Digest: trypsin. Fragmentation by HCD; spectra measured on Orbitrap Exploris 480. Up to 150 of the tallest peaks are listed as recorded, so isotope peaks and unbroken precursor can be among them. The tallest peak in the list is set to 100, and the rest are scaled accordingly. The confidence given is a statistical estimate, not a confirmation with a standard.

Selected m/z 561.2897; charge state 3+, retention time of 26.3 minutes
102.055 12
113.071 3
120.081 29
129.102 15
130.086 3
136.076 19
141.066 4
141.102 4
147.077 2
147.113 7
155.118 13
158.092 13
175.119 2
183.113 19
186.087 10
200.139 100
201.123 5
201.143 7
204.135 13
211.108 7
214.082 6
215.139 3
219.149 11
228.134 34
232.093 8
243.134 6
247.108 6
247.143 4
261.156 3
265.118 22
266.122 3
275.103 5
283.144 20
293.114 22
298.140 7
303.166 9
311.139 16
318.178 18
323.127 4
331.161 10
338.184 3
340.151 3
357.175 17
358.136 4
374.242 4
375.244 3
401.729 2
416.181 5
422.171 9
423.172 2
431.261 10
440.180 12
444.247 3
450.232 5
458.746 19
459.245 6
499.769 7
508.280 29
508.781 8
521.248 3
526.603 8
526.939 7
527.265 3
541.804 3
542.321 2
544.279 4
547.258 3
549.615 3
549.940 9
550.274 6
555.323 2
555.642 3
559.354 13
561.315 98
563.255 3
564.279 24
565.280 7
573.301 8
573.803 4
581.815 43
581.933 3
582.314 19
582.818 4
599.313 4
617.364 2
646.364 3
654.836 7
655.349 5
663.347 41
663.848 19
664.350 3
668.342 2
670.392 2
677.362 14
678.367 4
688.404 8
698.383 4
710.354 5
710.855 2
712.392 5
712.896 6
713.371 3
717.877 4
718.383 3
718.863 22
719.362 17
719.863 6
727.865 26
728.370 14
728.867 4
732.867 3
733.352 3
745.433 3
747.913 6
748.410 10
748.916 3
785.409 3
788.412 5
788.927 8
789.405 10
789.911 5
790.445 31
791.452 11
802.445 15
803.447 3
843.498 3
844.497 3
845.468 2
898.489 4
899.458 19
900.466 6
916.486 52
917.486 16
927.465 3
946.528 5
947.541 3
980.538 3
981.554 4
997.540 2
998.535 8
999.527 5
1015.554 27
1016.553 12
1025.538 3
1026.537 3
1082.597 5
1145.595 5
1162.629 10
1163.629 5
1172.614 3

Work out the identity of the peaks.
  147.113 y1 +K
  204.135 y2 +G
  318.178 y3 +N
  431.261 y4 +I
  559.354 y5 +K
  688.404 y6 +E
  802.445 y7 +N
  401.729 y7(2+)
  916.486 y8 +N
  458.746 y8(2+)
  1015.554 y9 +V
  508.280 y9(2+)
  1162.629 y10 +F
  581.815 y10(2+)
  663.347 y11(2+) +Y
  727.865 y12(2+) +E
  228.134 b2 +NL
  357.175 b3 +E
  129.102 y1-18
  130.086 y1-17
  670.392 y6-18
  785.409 y7-17
  899.458 y8-17
  450.232 y8-17(2+)
  997.540 y9-18
  998.535 y9-17
  499.769 y9-17(2+)
  1145.595 y10-17
  573.301 y10-17(2+)
  654.836 y11-17(2+)
  718.863 y12-18(2+)
  211.108 b2-17
  340.151 b3-17
  200.139 a2
  215.139 internal LE-28
  219.149 internal FV-28
  243.134 internal LE
  247.143 internal FV
  265.118 internal EY-28
  275.103 internal EY-18
  283.144 internal YF-28
  293.114 internal EY
  311.139 internal YF
  358.136 internal NNE
  422.171 internal EYF-18
  440.180 internal EYF
  102.055 immonium E
  120.081 immonium F
  136.076 immonium Y
  201.143 a2 13C
  266.122 internal EY-28 13C
  423.172 internal EYF-18 13C
  459.245 y8(2+) 13C
  508.781 y9(2+) 13C
  573.803 y10-17(2+) 13C
  582.314 y10(2+) 13C
  582.818 y10(2+) 13C2
  663.848 y11(2+) 13C
  664.350 y11(2+) 13C2
  719.362 y12-18(2+) 13C
  719.863 y12-18(2+) 13C2
  728.370 y12(2+) 13C
  728.867 y12(2+) 13C2
  803.447 y7 13C
  900.466 y8-17 13C
  917.486 y8 13C
  1016.553 y9 13C
  1163.629 y10 13C

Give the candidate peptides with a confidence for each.
NLEYFVNNEKINGK (near certain)
Another precursor seems to contribute: SSGVILPEYR, 2+, precursor 560.81. Ions: y1 175.119, b3 232.093, b4 331.161, y2 338.184, b5 444.247, y4 564.279, y5 677.362, y6 790.445